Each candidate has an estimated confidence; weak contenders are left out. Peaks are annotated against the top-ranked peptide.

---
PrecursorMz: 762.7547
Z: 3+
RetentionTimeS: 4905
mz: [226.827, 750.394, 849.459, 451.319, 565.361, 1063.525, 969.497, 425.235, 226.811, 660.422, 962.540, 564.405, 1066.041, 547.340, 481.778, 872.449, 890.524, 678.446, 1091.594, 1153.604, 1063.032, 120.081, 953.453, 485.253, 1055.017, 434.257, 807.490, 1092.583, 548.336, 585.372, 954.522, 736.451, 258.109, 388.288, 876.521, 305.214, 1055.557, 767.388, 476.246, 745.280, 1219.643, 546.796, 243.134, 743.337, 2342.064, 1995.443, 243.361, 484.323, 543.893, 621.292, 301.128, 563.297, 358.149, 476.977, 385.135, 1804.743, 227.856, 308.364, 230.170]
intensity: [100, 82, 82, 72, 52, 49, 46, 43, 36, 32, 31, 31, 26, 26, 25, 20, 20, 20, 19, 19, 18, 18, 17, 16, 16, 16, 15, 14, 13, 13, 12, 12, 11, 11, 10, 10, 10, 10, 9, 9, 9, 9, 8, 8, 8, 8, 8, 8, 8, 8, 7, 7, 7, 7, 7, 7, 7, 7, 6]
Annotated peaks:
b_5	750.394
b_6	849.459
y_1	451.319
y_2	565.361
b_7	962.540
y_5-CH4SO	890.524
y_3	678.446
b_8	1091.594
y_4	807.490
y_2-NH3	548.336
y_5	954.522
tag ion	305.214
b_9	1219.643
Assignment: [TMTpro]-GASTEVLEQIM[Oxidation]ELNK[TMTpro] - 0.99
Mods: a TMTpro tag on the N-terminus, oxidation on M11 and a TMTpro tag on K15
Calculated monoisotopic mass: 2285.2434 Da
Precursor mass error: -0.5 ppm
Species: Bdellovibrio bacteriovorus

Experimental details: Origin (species): Bdellovibrio bacteriovorus HD100. Recorded for this sample: strain: HD100 and K-12 MG1655; material: cell pellet; genotype: wild type; medium: Ca/HEPES buffer. Protease for the digest: trypsin. For these measurements the instrument was Orbitrap Fusion Lumos.